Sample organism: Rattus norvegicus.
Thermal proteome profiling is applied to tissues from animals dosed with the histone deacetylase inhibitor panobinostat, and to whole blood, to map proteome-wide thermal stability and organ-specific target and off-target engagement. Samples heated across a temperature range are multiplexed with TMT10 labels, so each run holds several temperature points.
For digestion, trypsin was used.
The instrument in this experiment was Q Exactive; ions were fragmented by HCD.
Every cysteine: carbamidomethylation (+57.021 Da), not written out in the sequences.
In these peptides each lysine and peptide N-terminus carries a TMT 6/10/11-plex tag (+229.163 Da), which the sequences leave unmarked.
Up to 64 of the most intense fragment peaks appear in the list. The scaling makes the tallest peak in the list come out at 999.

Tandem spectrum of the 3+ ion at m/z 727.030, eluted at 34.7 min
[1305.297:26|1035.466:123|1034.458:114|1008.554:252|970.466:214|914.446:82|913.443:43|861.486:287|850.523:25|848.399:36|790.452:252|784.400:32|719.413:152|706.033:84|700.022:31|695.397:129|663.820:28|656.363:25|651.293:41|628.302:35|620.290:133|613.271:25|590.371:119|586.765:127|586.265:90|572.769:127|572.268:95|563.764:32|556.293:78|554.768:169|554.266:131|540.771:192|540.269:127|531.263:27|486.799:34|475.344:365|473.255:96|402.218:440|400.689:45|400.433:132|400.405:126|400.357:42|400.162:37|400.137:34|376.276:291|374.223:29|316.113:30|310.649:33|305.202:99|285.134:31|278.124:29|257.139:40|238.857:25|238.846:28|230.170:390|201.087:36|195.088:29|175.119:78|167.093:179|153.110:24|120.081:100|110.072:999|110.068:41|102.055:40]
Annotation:
imm(E): 102.055
imm(H): 110.072
imm(F): 120.081
internal-GH-CO: 167.093
internal-GH: 195.088
internal-AE: 201.087
intact tag: 230.170
internal-HF-CO: 257.139
internal-HF: 285.134
internal-EEG: 316.113
a(2): 374.223
y(1): 376.276
b(2): 402.218
b(3): 473.255
y(2): 475.344
b(4)-CH4SO: 556.293
b(9)(2+): 586.265
b(9)(2+) M+1: 586.765
y(3): 590.371
b(4): 620.290
b(10)-NH3(2+): 651.293
y(4): 719.413
b(6)-CH4SO: 784.400
y(5): 790.452
b(6): 848.399
y(6): 861.486
b(7)-CH4SO: 913.443
b(8)-CH4SO: 970.466
y(7): 1008.554
b(8): 1034.458
b(8) M+1: 1035.466
Assignment: GN(deam)AM(ox)VEEGHFAAEDVK (98%)
Modifications: deamidation on N2 and oxidation on M4
Monoisotopic mass: 2178.0669 Da
Share of listed intensity explained: 70%
Cleavages seen: 12 of 15
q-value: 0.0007
Neutral mass: 2178.068 Da
Order not shown by the fragments: G1-N2, V5-E6, E7-G8